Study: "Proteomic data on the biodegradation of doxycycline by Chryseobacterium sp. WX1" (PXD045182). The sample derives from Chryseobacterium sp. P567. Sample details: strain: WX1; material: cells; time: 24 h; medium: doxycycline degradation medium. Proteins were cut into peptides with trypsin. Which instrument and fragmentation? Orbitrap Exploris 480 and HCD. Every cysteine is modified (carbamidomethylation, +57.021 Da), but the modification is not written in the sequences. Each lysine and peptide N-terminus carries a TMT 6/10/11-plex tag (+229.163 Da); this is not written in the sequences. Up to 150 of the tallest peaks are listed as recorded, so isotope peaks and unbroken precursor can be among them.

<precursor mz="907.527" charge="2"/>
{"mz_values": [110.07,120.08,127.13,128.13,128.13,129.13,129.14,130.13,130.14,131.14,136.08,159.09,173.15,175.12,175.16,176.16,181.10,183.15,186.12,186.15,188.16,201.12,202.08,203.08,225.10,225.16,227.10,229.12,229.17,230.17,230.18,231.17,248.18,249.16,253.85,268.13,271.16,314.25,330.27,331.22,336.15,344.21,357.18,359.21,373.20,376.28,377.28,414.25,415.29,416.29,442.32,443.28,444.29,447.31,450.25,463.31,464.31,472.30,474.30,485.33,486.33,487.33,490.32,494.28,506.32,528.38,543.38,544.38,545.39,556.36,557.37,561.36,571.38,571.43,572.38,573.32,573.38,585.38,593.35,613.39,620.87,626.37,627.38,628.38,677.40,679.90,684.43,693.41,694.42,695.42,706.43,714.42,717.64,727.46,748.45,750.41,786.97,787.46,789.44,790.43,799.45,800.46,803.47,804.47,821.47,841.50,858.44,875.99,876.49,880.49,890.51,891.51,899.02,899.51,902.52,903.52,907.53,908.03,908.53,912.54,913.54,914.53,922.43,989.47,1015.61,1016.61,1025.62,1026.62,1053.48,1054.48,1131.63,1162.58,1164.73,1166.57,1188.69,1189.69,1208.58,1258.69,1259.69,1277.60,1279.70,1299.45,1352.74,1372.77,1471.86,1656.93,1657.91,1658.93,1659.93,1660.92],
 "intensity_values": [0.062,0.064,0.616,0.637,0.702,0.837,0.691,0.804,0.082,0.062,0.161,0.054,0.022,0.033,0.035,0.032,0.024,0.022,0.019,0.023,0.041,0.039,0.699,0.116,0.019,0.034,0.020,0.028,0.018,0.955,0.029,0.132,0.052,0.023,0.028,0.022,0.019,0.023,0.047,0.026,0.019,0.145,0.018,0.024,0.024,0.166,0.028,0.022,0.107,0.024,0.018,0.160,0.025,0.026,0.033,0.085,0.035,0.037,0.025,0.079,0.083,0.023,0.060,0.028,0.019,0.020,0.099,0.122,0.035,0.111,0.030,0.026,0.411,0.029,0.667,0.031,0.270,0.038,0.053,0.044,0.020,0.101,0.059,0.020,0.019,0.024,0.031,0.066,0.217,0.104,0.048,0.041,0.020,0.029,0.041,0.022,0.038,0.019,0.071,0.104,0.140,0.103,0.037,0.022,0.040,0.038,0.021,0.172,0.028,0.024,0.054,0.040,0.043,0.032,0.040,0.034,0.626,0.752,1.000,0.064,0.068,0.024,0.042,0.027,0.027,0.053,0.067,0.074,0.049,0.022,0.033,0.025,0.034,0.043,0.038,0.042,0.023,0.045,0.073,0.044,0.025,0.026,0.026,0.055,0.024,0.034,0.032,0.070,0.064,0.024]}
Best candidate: NVLGADLLYYSK (prob. 0.99)
Modified residues: only the fixed ones
Theoretical neutral mass: 1813.0391 Da
Explained intensity: 62%
Cleavages seen: 11 of 11
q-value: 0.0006
Protein: Glycosyltransferase (EU348_08030, A0A411DLF1)
Precursor neutral mass: 1813.039 Da
Residues whose order the peaks leave open: none
Assignments: y1 (376.28); y2 (463.31); y3 (626.37); y4 (789.44); y5 (902.52); y6 (1015.61); y9 (1258.69); b1 (344.21); b2 (443.28); b3 (556.36); b4 (613.39); b5 (684.43); b6 (799.45); b7 (912.54); b8 (1025.62); b9 (1188.69); a2 (415.29); prec-NH3++ (899.02); prec++ (907.53); int LGAD (357.18); immonium Y (136.08); cleaved tag (230.17); tag reporter (127.13); tag reporter (128.13); tag reporter (128.13); tag reporter (129.13); tag reporter (129.14); tag reporter (130.13); tag reporter (130.14); tag reporter (131.14); cleaved tag isotope (231.17); y1 isotope (377.28); a2 isotope (416.29); b2 isotope (444.29); y2 isotope (464.31); b3 isotope (557.37); y3 isotope (627.38); y3 2nd isotope (628.38); b6 isotope (800.46); y5 isotope (903.52); prec++ isotope (908.03); prec++ 2nd isotope (908.53); b7 isotope (913.54); b8 isotope (1026.62); b9 isotope (1189.69)